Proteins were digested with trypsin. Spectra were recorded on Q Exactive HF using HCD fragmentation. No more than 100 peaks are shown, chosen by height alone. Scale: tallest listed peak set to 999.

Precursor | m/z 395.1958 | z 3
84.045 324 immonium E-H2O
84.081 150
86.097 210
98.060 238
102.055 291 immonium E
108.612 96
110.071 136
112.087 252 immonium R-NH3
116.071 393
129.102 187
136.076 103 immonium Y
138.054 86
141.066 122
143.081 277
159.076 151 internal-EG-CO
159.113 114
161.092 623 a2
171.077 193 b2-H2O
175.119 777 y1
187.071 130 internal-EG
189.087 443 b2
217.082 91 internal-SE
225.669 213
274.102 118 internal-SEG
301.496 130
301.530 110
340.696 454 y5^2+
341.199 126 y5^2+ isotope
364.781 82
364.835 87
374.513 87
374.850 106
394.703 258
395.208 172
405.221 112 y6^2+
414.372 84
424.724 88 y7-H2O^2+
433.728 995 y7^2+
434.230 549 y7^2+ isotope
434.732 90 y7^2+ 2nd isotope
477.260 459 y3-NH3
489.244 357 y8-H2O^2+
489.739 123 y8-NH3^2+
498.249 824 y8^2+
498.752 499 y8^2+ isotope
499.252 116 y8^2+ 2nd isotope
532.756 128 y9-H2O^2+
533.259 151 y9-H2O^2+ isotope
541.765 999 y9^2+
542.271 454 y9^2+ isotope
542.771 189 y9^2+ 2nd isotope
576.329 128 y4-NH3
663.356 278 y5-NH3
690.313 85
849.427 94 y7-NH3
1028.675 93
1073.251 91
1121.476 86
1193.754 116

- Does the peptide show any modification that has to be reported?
  None.

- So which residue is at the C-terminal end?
  That is arginine (R).

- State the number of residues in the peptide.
  10 residues.

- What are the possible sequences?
  TSEGESVYRR 99%

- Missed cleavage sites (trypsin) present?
  1, on the C-terminal side of R9.

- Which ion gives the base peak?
  The peak at m/z 541.765 is assigned to y9^2+, which represents the last 9 residues (SEGESVYRR), charge 2+.